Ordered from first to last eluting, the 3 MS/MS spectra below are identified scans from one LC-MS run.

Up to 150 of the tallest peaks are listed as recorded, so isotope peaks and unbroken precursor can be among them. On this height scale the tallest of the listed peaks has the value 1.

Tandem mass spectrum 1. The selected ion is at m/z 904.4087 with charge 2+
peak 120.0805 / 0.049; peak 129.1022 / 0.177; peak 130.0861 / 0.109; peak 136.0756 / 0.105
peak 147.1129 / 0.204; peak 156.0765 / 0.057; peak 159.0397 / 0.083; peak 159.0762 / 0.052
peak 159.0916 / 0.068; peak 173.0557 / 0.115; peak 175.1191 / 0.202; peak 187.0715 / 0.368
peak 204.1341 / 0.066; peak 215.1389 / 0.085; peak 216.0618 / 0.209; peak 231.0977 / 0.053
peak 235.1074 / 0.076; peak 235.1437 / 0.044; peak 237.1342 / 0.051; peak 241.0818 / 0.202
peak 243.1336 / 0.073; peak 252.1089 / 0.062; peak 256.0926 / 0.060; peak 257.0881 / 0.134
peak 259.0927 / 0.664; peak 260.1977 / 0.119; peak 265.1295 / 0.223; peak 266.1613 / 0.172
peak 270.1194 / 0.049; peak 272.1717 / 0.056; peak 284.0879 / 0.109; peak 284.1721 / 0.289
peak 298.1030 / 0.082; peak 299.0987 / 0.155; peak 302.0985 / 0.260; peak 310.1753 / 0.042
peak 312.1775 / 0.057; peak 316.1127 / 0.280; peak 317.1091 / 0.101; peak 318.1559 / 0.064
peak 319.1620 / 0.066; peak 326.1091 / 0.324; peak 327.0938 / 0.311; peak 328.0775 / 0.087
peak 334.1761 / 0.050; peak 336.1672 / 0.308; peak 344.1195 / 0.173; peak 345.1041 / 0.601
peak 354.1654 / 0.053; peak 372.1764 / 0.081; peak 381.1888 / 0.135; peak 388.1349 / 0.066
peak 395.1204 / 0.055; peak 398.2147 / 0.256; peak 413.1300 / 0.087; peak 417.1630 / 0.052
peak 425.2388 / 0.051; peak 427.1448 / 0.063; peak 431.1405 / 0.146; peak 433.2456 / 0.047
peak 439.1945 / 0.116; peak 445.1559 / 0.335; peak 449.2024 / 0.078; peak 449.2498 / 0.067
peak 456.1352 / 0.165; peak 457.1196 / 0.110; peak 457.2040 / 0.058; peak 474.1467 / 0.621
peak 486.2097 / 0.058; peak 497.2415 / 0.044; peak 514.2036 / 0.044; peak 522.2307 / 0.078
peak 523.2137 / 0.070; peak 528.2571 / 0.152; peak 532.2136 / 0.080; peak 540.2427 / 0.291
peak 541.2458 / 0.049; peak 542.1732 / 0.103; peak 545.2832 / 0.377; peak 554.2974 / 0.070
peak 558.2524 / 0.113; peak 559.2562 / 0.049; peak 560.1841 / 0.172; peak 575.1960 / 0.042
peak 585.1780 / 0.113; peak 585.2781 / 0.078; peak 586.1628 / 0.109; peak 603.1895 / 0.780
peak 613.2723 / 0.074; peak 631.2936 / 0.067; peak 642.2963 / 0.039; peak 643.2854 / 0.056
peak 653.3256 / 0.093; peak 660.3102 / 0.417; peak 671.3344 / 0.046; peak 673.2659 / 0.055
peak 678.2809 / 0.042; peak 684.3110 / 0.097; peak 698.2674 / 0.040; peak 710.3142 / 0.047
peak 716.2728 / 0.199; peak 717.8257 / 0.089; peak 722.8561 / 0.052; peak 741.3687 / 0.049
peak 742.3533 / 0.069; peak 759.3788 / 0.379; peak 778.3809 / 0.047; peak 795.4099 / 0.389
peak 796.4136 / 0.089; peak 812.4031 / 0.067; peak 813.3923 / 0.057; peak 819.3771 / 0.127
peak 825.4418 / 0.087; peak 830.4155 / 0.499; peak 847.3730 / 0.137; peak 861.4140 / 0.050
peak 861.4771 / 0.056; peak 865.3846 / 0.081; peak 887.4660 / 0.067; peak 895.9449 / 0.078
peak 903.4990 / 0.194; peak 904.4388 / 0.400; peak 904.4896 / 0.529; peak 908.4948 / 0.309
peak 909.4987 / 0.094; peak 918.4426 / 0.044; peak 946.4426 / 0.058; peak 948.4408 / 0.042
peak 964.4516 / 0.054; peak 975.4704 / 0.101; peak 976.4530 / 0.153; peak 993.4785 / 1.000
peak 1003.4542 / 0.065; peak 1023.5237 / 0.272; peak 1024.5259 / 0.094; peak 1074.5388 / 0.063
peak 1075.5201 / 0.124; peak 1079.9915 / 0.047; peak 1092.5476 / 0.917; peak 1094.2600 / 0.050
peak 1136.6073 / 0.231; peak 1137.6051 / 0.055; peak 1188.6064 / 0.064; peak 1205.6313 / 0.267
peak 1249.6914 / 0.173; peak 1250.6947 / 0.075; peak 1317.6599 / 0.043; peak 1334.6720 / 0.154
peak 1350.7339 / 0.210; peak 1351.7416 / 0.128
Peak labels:
993.4785 y_8
1092.5476 y_9
603.1895 b_5
259.0927 internal-EE
474.1467 b_4
345.1041 b_3
830.4155 y_7
660.3102 y_5
759.3788 y_6
545.2832 y_4
187.0715 internal-GE
445.1559 internal-GEEE
327.0938 b_3-H2O
284.1721 y_2
316.1127 internal-GEE
1205.6313 y_10
398.2147 y_3
216.0618 b_2
147.1129 y_1
241.0818 internal-EE-H2O
716.2728 b_6
129.1022 y_1-H2O
266.1613 y_2-H2O
456.1352 b_4-H2O
1334.6720 y_11
976.4530 y_8-NH3
528.2571 y_4-NH3
381.1888 y_3-NH3
1075.5201 y_9-NH3
585.1780 b_5-H2O
130.0861 y_1-NH3
136.0756 immonium Y
975.4704 y_8-H2O
317.1091 a_3
215.1389 internal-EI-CO
159.0397 b_1
298.1030 internal-GEE-H2O
372.1764 internal-EEI
449.2024 internal-YAVD
235.1074 internal-YA
243.1336 internal-EI
742.3533 y_6-NH3
812.4031 y_7-H2O
388.1349 internal-EEE
1188.6064 y_10-NH3
1074.5388 y_9-H2O
252.1089 internal-NH
813.3923 y_7-NH3
643.2854 y_5-NH3
231.0977 internal-EE-CO
354.1654 internal-EEI-H2O
159.0762 internal-GE-CO
334.1761 internal-VYA
120.0805 immonium F
741.3687 y_6-H2O
433.2456 internal-VYAV
497.2415 y_8²⁺
514.2036 internal-DFNH
575.1960 a_5
698.2674 b_6-H2O
642.2963 y_5-H2O
Ranked matches:
- (+43.01)-DGEEEIVYAVDFNHK, almost certain
Modifications: carbamylation on the N-terminus
Chemical formula: C79H114N20O29
Observed mass: 1806.803 Da

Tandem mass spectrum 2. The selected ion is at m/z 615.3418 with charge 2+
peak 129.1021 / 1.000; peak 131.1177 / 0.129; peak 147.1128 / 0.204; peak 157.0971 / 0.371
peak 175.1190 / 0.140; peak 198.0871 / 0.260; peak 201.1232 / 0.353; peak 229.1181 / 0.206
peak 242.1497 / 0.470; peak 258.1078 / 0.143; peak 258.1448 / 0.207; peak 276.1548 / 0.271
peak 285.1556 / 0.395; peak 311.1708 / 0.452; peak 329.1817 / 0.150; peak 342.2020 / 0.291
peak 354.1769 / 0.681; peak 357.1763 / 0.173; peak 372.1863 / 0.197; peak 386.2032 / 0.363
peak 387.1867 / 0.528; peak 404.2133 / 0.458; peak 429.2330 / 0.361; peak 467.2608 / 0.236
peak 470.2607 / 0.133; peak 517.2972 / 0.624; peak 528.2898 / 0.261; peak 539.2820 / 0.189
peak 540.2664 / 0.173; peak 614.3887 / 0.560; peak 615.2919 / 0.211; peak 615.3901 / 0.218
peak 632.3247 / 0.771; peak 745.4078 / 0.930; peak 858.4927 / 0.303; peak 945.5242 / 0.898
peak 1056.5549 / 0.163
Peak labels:
129.1021 a_1
745.4078 y_6
945.5242 y_8
632.3247 y_5
354.1769 b_3-H2O
517.2972 y_4
387.1867 y_3-NH3
242.1497 internal-IQ
404.2133 y_3
311.1708 internal-QSL-H2O
285.1556 b_2
157.0971 b_1
386.2032 y_3-H2O
429.2330 internal-SLLD
201.1232 internal-SL
858.4927 y_7
342.2020 internal-LLD
276.1548 y_2
528.2898 y_9-H2O²⁺
467.2608 b_4-H2O
258.1448 y_2-H2O
229.1181 internal-LD
147.1128 y_1
372.1863 b_3
357.1763 internal-DIQ
1056.5549 y_9-NH3
329.1817 internal-QSL
258.1078 internal-QE
470.2607 internal-LDIQ
Ranked matches:
- (+43.01)-IQSLLDIQEK, almost certain
Modifications: carbamylation on the N-terminus
Chemical formula: C53H92N14O19
Observed mass: 1228.669 Da

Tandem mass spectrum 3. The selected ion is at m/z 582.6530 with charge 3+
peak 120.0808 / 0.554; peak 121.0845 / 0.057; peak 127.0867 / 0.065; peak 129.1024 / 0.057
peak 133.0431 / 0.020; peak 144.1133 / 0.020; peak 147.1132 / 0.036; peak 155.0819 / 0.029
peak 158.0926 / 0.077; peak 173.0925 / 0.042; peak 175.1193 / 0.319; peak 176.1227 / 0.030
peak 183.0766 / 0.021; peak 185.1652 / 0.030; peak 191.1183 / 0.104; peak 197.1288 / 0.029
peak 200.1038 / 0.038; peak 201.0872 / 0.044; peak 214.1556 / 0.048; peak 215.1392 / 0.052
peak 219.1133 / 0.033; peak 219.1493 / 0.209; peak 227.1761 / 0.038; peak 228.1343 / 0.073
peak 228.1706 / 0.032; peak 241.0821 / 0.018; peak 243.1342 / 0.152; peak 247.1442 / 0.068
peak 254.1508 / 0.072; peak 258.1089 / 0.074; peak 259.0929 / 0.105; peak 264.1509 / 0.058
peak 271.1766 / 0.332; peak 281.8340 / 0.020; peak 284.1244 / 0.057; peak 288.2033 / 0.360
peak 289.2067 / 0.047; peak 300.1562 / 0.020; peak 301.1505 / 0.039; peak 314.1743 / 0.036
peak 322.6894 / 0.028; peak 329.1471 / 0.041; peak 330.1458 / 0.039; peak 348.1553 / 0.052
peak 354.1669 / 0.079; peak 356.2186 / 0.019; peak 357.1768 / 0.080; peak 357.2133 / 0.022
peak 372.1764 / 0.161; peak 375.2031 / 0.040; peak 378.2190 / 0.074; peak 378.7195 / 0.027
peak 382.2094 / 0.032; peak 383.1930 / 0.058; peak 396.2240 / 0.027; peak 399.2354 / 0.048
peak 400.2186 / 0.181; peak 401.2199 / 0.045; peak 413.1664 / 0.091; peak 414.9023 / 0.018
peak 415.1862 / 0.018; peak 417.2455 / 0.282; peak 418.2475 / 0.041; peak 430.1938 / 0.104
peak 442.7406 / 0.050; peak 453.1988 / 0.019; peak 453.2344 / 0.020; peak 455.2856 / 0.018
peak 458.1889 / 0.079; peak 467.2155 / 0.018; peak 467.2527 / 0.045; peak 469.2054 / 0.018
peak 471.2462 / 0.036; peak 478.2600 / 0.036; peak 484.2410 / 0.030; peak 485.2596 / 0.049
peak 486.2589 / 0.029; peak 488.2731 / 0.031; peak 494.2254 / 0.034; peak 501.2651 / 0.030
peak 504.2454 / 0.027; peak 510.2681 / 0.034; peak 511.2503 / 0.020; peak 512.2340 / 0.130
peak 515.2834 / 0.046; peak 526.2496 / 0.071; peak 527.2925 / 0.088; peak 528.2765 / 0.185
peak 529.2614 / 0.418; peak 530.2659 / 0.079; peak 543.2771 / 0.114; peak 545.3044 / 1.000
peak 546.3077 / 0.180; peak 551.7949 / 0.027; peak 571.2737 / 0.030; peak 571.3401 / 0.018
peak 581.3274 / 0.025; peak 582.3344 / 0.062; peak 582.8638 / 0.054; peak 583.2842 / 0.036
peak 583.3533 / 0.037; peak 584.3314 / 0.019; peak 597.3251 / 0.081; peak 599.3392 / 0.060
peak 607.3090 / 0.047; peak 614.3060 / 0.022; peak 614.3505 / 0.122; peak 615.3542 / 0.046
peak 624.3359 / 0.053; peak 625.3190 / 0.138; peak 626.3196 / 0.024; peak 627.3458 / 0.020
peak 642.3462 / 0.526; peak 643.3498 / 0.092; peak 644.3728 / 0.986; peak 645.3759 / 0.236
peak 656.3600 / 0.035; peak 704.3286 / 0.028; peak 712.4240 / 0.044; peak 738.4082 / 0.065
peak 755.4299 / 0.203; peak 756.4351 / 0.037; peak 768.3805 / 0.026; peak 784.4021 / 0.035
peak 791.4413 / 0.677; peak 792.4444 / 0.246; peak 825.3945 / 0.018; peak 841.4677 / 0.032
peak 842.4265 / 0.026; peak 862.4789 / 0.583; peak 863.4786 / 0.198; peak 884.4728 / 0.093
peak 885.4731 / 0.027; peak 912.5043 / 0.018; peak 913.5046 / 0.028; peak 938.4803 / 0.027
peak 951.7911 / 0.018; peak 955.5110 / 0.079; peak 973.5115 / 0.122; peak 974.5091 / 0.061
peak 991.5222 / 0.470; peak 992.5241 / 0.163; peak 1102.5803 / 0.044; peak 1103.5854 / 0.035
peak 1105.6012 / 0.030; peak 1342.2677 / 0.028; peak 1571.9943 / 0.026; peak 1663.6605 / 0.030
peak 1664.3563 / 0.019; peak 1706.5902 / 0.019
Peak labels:
545.3044 y_4
644.3728 y_5
791.4413 y_6
862.4789 y_7
120.0808 immonium F
642.3462 b_5
991.5222 y_8
529.2614 b_4
288.2033 y_2
271.1766 b_2
175.1193 y_1
417.2455 y_3
792.4444 y_6+i
645.3759 y_5+i
219.1493 internal-FV-CO
755.4299 b_6
863.4786 y_7+i
528.2765 y_4-NH3
400.2186 b_3
546.3077 y_4+i
992.5241 y_8+i
372.1764 internal-EEI
243.1342 internal-EI
625.3190 b_5-NH3
512.2340 b_4-NH3
973.5115 y_8-H2O
614.3505 a_5
543.2771 b_9-NH3²⁺
259.0929 internal-EE
191.1183 internal-AF-CO
884.4728 b_7
643.3498 b_5+i
527.2925 y_4-H2O
357.1768 internal-VQE
354.1669 internal-EEI-H2O
955.5110 b_8
530.2659 b_4+i
158.0926 y_1-NH3
258.1089 internal-QE
378.2190 b_6²⁺
228.1343 internal-VQ
254.1508 b_2-NH3
247.1442 internal-FV
127.0867 b_2-H2O²⁺
738.4082 b_6-NH3
974.5091 y_8-H2O+i
383.1930 b_3-NH3
264.1509 y_4-H2O²⁺
121.0845 immonium F+i
624.3359 b_5-H2O
215.1392 internal-EI-CO
348.1553 internal-EAF
442.7406 b_7²⁺
485.2596 internal-EEII
399.2354 y_3-H2O
289.2067 y_2+i
615.3542 a_5+i
401.2199 b_3+i
201.0872 internal-EA
1102.5803 b_9
173.0925 internal-EA-CO
418.2475 y_3+i
375.2031 internal-FVQ
330.1458 internal-EAF-H2O
227.1761 internal-II
756.4351 b_6+i
478.2600 b_8²⁺
314.1743 y_5-NH3²⁺
1103.5854 b_9+i
219.1133 internal-AF
382.2094 b_3-H2O
176.1227 y_1+i
501.2651 a_4
486.2589 internal-EEII+i
322.6894 y_5²⁺
396.2240 y_6²⁺
938.4803 b_8-NH3
504.2454 internal-FVQE
378.7195 b_6²⁺+i
885.4731 b_7+i
551.7949 b_9²⁺
626.3196 b_5-NH3+i
183.0766 internal-EA-H2O
511.2503 b_4-H2O
627.3458 y_5-NH3
356.2186 internal-EII
241.0821 internal-EE-H2O
Ranked matches:
- (+43.01)-VKEEIIEAFVQELR, almost certain
Modifications: carbamylation on the N-terminus
Chemical formula: C78H128N20O25
Observed mass: 1744.937 Da

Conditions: The sample under study is from Homo sapiens. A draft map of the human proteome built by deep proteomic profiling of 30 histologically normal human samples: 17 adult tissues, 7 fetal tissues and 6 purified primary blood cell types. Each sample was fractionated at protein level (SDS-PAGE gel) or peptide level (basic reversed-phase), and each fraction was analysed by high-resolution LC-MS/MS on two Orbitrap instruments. Sample details: clinical group: histologically normal; time: adult; material: CD4+ T cells; extract: basic reversed-phase peptide fractionation; method: basic reversed-phase fractionation, LTQ Orbitrap Elite; fraction: 20. Enzymatic digestion was performed using trypsin. Method used for fragmentation: HCD.